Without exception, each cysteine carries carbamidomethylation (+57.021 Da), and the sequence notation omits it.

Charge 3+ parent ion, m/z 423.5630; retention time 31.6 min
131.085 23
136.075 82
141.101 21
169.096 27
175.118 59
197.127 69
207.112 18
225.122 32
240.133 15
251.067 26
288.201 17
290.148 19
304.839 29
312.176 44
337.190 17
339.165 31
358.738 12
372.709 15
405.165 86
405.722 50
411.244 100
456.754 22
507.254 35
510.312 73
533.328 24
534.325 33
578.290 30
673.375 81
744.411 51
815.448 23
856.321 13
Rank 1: QLDPAAYVVHR
How sure: almost certain, 99%
Competing matches: none in contention
Modifications: none
Formula: C57H89N17O16
Calculated mass: 1267.6673 Da
Precursor error: -0.1 ppm
Explained intensity: 67%
Backbone bonds with an ion: 8 of 10
Protein's organism: Mycolicibacterium smegmatis
Precursor neutral mass: 1267.667 Da
Stretches of unproven order: Q1-D3
Explained peaks:
411.244: y3+
136.075: imm(Y)
673.375: y5+
510.312: y4+
175.118: y1+
744.411: y6+
312.176: y2+
507.254: b5-H2O+
225.122: b2-NH3+
339.165: b3-H2O+
578.290: b6-H2O+
304.839: y8+++
169.096: internal PA
815.448: y7+
456.754: y8++
141.101: internal PA-CO
337.190: y5++
372.709: y6++
240.133: internal PAA

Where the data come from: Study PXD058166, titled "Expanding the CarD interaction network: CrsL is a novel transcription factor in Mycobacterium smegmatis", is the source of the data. The specimen is from Mycolicibacterium smegmatis. Experimental condition: material: cells; genotype: CarD-FLAG; treatment: anhydrotetracycline induction; dose: 1 ng/mL anhydrotetracycline; time: stationary phase (24 h); medium: Middlebrook 7H9 with 0.2% glycerol and 0.05% Tween 80; extract: anti-FLAG immunoprecipitation eluate. Peptides were generated by digestion with trypsin. How were the spectra acquired? On Orbitrap Fusion Lumos, using HCD.